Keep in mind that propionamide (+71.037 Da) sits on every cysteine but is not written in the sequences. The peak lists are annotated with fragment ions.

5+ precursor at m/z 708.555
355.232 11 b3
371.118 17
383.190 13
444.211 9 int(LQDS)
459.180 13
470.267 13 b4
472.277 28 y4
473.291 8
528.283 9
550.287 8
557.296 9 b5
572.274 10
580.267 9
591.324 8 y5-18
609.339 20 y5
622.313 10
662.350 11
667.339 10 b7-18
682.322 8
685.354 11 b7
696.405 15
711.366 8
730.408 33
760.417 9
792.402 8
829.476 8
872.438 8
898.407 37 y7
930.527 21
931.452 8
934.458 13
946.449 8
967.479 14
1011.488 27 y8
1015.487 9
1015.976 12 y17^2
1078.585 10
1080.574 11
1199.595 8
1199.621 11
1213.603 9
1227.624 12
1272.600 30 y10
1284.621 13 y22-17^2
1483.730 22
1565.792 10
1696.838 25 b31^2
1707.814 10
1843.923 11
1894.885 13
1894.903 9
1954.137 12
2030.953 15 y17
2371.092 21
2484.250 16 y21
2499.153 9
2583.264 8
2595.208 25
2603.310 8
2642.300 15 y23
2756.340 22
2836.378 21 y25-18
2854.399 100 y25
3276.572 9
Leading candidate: LLQDSGAPDGTLNIIHGQHEAVNFICDHPDIK [0.90]
PTMs: only the fixed ones | Calculated mass: 3537.7311 Da | Share of listed intensity explained: 45% | Cleavages seen: 13 of 31 | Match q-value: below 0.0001 | Taxon: Homo sapiens | Measured neutral mass: 3537.739 Da | Residues whose order the peaks leave open: L1-Q3, G6-A7, P8-D9, G10-T11, L12-I15, H16-V22, N23-F24, C26-D27, P29-I31

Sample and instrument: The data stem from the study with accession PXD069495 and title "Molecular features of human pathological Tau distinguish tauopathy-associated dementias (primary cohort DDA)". The specimen is from Homo sapiens. Sample conditions: material: cerebral cortex; clinical group: chronic traumatic encephalopathy; extract: sarkosyl-insoluble fraction. The proteins were cleaved with trypsin. The instrument in this experiment was timsTOF Pro.